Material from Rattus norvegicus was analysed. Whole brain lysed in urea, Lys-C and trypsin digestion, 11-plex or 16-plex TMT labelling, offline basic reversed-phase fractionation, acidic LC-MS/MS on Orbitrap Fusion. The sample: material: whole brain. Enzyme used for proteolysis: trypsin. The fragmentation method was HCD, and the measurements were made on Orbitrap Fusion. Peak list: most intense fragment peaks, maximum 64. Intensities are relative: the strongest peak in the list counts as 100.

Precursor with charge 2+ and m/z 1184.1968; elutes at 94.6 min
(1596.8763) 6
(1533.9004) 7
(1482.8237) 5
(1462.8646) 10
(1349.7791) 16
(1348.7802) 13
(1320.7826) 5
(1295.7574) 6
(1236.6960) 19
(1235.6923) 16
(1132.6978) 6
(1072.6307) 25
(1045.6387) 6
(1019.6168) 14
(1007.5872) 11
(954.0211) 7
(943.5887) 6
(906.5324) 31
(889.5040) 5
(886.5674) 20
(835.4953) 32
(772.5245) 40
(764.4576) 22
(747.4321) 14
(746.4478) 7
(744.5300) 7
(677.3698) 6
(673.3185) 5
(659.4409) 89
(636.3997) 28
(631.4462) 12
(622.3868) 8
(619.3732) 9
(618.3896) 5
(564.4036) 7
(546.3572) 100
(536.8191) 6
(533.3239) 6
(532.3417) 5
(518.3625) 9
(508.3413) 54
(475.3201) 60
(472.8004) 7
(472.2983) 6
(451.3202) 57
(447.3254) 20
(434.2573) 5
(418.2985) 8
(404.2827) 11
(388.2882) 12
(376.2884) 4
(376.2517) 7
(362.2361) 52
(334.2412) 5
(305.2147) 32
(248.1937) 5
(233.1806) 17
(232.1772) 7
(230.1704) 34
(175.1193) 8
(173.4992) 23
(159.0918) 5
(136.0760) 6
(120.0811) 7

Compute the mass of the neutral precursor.
Multiplying (m/z − 1.00728) by 2 gives a neutral mass of 2366.379 Da.

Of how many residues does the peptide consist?
Residues: 17.

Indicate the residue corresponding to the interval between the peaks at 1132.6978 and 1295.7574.
Measured gap 163.0596 versus residue mass 163.0633: a match to tyrosine (Y).

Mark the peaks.
b3 546.3572, b4 659.4409, b2 475.3201, y1 451.3202, y2 508.3413, b1 362.2361, b5 772.5245, y5 835.4953, whole tag 305.2147, y6 906.5324, y3 636.3997, b8 1072.6307, y4 764.4576, b6 886.5674, a2 447.3254, b9 isotope 1236.6960, b10 isotope 1349.7791, b9 1235.6923, y7 1019.6168, y4-NH3 747.4321, b10 1348.7802, a4 631.4462, y3-NH3 619.3732, a3 518.3625, a5 744.5300, y4-H2O 746.4478, imm(Y) 136.0760, y8 1132.6978, b7 943.5887, y9 1295.7574, a1 334.2412, y3-H2O 618.3896, a10 1320.7826, y6-NH3 889.5040

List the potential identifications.
(tmtpro)-GLALLNGEYLLAAQQGK(tmtpro)
ID confidence: 99%

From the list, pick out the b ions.
b1, b2, b3, b4, b5, b6, b7, b8, b9 and b10.

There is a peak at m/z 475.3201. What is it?
The peak at m/z 475.3201 comes from b2, that is, the first 2 residues (GL), charge 1+.

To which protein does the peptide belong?
WD repeat-containing protein 18 (Wdr18, Q499N3), residues 43 to 59.

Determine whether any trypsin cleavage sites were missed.
No.